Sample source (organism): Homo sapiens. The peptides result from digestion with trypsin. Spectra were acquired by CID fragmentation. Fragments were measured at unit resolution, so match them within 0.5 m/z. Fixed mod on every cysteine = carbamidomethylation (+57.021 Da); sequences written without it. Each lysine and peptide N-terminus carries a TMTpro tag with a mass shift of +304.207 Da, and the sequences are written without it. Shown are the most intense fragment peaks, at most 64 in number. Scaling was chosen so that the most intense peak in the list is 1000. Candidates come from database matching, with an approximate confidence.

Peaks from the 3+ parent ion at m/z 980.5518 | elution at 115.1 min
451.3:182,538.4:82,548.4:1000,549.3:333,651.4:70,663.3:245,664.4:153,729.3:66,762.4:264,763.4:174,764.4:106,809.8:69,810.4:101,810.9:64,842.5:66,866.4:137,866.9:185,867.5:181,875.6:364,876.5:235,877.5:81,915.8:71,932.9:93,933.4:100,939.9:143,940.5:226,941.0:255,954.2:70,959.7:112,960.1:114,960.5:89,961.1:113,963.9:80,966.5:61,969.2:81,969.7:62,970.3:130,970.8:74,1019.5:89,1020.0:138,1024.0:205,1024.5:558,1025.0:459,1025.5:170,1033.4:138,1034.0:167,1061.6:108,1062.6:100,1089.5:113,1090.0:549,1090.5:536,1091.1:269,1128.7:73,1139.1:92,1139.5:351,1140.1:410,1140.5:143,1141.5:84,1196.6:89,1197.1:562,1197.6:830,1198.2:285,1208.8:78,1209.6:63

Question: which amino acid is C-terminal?
K, lysine.

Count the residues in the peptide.
It has 21 residues.

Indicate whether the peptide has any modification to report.
No modification to report.

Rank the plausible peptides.
TTHVVNLGSNQYLFSVIVDPK (confidence 0.99)

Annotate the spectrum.
548.4 (y_2), 1197.1 (b_19^2), 1090.0 (b_17^2), 875.6 (y_5), 1139.5 (b_18^2), 549.3 (y_2 13C), 762.4 (y_4), 663.3 (y_3), 876.5 (y_5 13C), 940.5 (b_14^2), 1024.0 (b_16-H2O^2), 866.9 (b_13^2), 451.3 (y_1), 1061.6 (y_7), 810.4 (b_12^2), 1208.8 (y_8), 842.5 (b_5), 1209.6 (y_8 13C)

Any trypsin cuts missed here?
It has none.